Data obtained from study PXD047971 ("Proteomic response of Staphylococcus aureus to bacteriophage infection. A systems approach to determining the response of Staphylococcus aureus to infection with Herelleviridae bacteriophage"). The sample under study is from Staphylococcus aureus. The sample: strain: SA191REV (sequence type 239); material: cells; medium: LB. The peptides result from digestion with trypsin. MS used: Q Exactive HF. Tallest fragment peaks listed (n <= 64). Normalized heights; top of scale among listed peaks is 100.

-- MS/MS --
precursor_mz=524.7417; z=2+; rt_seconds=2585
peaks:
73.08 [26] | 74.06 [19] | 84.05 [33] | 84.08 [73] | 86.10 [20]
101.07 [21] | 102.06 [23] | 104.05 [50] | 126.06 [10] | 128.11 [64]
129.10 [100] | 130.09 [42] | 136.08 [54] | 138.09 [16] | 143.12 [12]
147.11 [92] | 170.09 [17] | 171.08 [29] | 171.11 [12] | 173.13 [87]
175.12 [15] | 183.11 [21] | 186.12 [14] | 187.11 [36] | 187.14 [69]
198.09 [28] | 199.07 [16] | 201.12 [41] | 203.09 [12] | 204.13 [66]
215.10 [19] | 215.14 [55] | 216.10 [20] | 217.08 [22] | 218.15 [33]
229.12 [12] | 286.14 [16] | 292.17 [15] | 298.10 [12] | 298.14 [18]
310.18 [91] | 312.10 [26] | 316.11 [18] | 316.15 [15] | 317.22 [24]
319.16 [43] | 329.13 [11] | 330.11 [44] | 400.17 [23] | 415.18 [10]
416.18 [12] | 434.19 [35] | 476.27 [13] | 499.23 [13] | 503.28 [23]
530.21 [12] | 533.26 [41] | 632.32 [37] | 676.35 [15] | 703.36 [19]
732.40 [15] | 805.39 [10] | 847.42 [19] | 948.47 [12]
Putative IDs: {"NEEAEVMAR": "90%"}
Mods: none; Monoisotopic mass: 1047.4655 Da; Matched intensity: 9%; Bond coverage: 4 of 8; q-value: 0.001
Fragment annotation: [(84.05, "Imm-E-H2O"), (102.06, "Imm-E"), (104.05, "Imm-M"), (175.12, "y1"), (216.10, "a2"), (476.27, "y4"), (676.35, "y6"), (805.39, "y7")]
Likely also present: VTDVEGEVAK/2 at m/z 523.77, with y1 147.11, b2 201.12, y2 218.15, b3 316.15, y3 317.22, y5 503.28, y6 632.32